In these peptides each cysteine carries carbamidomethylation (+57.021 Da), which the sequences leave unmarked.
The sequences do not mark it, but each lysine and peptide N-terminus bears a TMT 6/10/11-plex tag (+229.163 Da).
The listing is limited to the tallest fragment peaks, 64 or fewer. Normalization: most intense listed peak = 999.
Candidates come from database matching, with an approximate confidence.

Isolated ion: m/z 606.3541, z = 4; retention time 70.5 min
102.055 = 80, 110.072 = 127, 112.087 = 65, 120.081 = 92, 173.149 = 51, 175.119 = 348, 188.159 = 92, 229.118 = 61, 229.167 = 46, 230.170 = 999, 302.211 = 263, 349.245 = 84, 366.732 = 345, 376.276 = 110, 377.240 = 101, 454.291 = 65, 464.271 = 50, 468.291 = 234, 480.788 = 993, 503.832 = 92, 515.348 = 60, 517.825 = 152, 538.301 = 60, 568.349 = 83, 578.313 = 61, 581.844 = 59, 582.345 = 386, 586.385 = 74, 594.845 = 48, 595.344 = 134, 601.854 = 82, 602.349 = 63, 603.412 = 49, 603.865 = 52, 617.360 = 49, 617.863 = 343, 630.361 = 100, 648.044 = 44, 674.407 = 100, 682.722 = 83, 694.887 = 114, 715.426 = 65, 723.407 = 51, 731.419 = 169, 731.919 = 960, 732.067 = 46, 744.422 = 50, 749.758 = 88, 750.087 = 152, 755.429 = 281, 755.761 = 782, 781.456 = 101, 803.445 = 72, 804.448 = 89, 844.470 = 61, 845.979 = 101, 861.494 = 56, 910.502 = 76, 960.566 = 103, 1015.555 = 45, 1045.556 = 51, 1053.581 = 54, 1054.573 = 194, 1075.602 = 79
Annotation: E immonium = 102.055; R-17 immonium = 112.087; F immonium = 120.081; y1 = 175.119; int. VE = 229.118; whole tag = 230.170; y3(2+) = 302.211; a1 = 349.245; y4(2+) = 366.732; b1 = 377.240; b2 = 464.271; b4(2+) = 468.291; y6(2+) = 480.788; y2-17 = 515.348; b5(2+) = 517.825; y7(2+) = 538.301; b3 = 578.313; b6(2+) = 582.345; y3-17 = 586.385; y8(2+) = 594.845; prec-18(4+) = 601.854; y3 = 603.412; b7(2+) = 617.863; y9(2+) = 630.361; b8(2+) = 674.407; y14(3+) = 682.722; y10(2+) = 694.887; y4-17 = 715.426; b9-17(2+) = 723.407; b9(2+) = 731.919; y11(2+) = 744.422; b14(3+) = 750.087; b10(2+) = 781.456; y5-17 = 844.470; b11(2+) = 845.979; y5 = 861.494; b12(2+) = 910.502; y6 = 960.566; y7 = 1075.602
Peptide: FSNKVEAIDVEEAKR (almost certain, 99%)
Modified residues: only the fixed ones | Elemental formula: C99[13C]12H183N24[15N]3O32 | Precursor error: +1.5 ppm | Intensity explained: 71% | Protein's organism: Mus musculus | Stretches of unproven order: A13-K14

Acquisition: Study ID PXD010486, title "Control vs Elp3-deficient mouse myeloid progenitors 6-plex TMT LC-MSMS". The sample derives from Mus musculus. Recorded for this sample: material: bone marrow myeloid progenitor cells (Lineage- Sca1- Kit+); genotypes mixed: control (Elp3 floxed) and Elp3-deficient (Elp3 floxed vav-iCre), 3 each. The digestion used trypsin. Which instrument? Q Exactive.